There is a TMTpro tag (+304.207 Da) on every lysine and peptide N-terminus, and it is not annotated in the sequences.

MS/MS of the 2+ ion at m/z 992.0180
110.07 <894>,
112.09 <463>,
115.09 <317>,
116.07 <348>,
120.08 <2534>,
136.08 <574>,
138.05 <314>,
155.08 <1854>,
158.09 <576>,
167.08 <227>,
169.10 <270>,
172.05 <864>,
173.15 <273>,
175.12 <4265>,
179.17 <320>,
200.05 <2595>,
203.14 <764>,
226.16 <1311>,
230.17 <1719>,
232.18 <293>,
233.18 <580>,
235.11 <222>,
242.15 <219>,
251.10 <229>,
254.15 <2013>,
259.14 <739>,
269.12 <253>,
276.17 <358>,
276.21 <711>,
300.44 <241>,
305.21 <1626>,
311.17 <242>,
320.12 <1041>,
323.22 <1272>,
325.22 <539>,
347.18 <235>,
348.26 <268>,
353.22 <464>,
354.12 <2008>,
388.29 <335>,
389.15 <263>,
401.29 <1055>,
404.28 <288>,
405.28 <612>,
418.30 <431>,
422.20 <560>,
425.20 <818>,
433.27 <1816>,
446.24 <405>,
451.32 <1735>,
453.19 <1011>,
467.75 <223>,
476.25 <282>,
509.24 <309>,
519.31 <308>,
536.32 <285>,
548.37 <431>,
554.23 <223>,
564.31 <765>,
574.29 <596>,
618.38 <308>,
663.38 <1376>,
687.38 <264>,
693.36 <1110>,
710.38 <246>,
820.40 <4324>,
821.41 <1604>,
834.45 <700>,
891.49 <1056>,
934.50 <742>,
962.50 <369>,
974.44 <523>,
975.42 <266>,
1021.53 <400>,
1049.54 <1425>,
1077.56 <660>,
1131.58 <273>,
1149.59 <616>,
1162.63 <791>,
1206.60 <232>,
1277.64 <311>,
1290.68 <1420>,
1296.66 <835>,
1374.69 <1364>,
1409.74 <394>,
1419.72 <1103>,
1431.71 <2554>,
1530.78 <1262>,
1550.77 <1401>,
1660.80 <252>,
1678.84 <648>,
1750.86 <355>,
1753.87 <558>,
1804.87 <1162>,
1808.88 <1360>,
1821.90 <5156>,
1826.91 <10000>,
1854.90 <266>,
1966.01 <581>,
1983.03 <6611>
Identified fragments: 175.12 (y1+), 446.24 (y4+), 574.29 (y5+), 687.38 (y6+), 834.45 (y7+), 962.50 (y8+), 1049.54 (y9+), 1162.63 (y10+), 1290.68 (y11+), 1419.72 (y12+), 1550.77 (y13+), 433.27 (b1+), 564.31 (b2+), 693.36 (b3+), 821.41 (b4+), 934.50 (b5+), 1021.53 (b6+), 1149.59 (b7+), 1296.66 (b8+), 1409.74 (b9+), 158.09 (y1-NH3+), 1131.58 (b7-H2O+), 405.28 (a1+), 536.32 (a2+), 1983.03 (parent+), 389.15 (internal MEQ), 476.25 (internal ISQF), 112.09 (imm(R-NH3)), 120.08 (imm(F)), 305.21 (whole tag)
Suggested sequence: QMEQISQFLQAAER (prob. 99%)
Calculated mass: 1982.0216 Da
Explained intensity: 34%
Bond coverage: 11 of 13
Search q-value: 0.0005
Measured neutral mass: 1982.021 Da
Order not fixed by the main ion series: A11-E13

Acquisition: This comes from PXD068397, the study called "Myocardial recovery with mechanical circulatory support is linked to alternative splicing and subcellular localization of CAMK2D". Taxon: Homo sapiens. The protease here was trypsin. The data come from Q Exactive HF-X. Multiply charged fragments may be listed at their singly charged m/z, since the data were charge-deconvoluted.